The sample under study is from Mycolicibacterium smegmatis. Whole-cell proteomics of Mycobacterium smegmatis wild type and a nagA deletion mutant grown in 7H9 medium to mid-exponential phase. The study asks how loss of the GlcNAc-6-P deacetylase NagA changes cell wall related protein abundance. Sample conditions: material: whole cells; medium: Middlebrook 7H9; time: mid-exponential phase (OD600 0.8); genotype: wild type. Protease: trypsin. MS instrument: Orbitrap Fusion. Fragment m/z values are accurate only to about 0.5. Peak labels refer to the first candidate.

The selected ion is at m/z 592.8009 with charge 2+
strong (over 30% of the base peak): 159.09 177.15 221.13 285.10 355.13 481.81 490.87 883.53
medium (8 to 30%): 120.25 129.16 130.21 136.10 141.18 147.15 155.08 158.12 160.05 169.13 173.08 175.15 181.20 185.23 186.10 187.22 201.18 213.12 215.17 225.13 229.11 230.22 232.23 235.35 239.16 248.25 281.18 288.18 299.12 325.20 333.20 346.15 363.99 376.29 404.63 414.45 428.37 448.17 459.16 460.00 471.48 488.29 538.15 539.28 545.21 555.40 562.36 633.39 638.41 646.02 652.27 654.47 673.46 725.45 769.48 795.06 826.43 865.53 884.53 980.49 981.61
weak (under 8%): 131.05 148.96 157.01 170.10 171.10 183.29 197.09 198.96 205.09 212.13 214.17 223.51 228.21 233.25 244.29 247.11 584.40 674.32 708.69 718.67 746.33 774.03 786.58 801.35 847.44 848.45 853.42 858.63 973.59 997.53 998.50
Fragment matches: {"y1": 147.15, "y2": 248.25, "y4": 376.29, "y5": 539.28, "y6": 638.41, "y7": 725.45, "y8": 826.43, "y9": 883.53, "y10": 980.49, "y10^2": 490.87, "b2": 205.09, "y1-18": 129.16, "y9-18": 865.53, "y10-18^2": 481.81, "b2-18": 187.22, "b9-18": 848.45, "a2": 177.15, "F immonium": 120.25, "Y immonium": 136.10, "y9 M+1": 884.53, "y10 M+1": 981.61}
First choice: GFPGTSVYGATK (prob. 0.99)
Mods: none; Chemical formula: C54H81N13O17; Share of listed intensity explained: 29%; Bonds covered: 9 of 11; Source protein: Oxidoreductase, short chain dehydrogenase/reductase family protein (MSMEG_6753, A0R723); Protein positions: 140-151; Species: Mycolicibacterium smegmatis; Neutral mass: 1183.587 Da